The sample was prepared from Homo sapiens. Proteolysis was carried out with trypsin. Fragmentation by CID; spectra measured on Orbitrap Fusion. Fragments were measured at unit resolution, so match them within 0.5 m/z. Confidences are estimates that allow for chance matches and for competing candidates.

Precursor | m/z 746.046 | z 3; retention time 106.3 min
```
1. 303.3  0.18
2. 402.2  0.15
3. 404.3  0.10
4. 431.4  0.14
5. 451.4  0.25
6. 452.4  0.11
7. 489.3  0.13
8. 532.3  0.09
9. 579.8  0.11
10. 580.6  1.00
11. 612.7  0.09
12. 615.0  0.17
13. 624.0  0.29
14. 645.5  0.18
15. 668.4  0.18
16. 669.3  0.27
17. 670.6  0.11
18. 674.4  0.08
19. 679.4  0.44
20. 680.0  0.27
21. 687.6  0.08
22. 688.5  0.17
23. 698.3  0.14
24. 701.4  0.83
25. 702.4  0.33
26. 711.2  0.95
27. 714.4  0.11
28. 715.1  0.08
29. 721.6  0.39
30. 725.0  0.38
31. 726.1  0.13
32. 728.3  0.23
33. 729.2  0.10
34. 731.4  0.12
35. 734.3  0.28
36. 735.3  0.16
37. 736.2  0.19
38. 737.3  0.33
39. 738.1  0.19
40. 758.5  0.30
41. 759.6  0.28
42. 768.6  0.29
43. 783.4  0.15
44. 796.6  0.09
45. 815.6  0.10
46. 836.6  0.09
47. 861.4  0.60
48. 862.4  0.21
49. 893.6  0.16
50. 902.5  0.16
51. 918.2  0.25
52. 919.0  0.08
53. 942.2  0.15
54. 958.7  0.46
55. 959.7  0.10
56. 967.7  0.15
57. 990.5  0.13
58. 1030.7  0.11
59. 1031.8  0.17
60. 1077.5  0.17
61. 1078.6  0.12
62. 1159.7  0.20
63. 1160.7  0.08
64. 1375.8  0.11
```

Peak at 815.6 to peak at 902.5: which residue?
The observed gap, 86.9, agrees with the residue mass of serine (S), 87.0.

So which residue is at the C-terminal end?
R, arginine.

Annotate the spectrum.
y2 +QR 303.3; y3 +V 402.2; y4 +S 489.3; y6 +PD 701.4; y7 +C[Carbamidomethyl] 861.4; y7++ 431.4; y8 +E 990.5; y9 +S 1077.5; y12++ +SQE 711.2; y14++ +LG 796.6; b1 +[TMTpro]-V 404.3; b2 +Q 532.3; b3 +L 645.5; b4 +L 758.5; b5 +G 815.6; b6 +S 902.5; b7 +Q 1030.7; b8 +E 1159.7; b8++ 580.6; b9++ +S 624.0; b10 +E 1375.8; b10++ 688.5; b11++ +C[Carbamidomethyl] 768.6; b14++ +PDS 918.2; b15++ +V 967.7; b16++ +Q 1031.8; b9-H2O++ 615.0; b10-H2O++ 679.4; b15-H2O++ 958.7; y6 isotope 702.4; y7 isotope 862.4; y9 isotope 1078.6; b8 isotope 1160.7

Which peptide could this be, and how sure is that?
[TMTpro]-VQLLGSQESEC[Carbamidomethyl]PDSVQR
Confidence in the match: near certain, 99%

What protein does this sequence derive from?
Protein phosphatase 1 regulatory subunit 15B (PPP1R15B, Q5SWA1), residues 609 to 625.

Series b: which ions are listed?
b1, b2, b3, b4, b5, b6, b7, b8, b9, b10, b11, b14, b15 and b16.

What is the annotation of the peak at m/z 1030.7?
m/z 1030.7 is b7: the first 7 residues (VQLLGSQ), charge 1+.